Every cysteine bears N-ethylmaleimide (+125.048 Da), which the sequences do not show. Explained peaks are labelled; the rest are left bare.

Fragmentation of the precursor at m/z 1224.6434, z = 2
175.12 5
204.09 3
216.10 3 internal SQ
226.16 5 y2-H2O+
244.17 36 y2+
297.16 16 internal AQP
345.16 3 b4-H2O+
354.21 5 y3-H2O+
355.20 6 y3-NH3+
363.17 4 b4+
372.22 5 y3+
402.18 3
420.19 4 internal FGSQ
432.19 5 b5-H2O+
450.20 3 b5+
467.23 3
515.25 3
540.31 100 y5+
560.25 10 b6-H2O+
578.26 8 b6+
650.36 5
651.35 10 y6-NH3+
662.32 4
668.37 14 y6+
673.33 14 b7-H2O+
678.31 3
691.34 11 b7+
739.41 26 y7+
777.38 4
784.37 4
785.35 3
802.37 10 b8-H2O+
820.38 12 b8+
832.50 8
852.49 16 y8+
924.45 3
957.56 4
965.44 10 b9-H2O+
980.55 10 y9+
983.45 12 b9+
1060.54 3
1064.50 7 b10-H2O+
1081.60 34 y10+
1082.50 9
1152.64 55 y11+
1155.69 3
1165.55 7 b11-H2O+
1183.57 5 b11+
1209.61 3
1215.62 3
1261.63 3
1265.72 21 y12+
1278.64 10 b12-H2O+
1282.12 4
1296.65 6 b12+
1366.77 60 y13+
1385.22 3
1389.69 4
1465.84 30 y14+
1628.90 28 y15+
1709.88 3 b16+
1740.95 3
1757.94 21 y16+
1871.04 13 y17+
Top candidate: SAFGSQLQ[Deamidated]YVTLATQIAQPAQPK
Certainty: 0.99
Monoisotopic mass: 2447.2696 Da
Error: +1.1 ppm
Intensity explained: 88%
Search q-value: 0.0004
Precursor neutral mass: 2447.272 Da
Residues whose order the peaks leave open: S1-G4, P19-A20, P22-K23

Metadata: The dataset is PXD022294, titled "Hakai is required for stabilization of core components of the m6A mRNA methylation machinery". The material is from Drosophila melanogaster. Experimental condition: strain: S2R+; material: cells; genotype: control knockdown (lacZ dsRNA). Protein cleavage by trypsin. Instrument: Q Exactive Plus; fragmentation: HCD.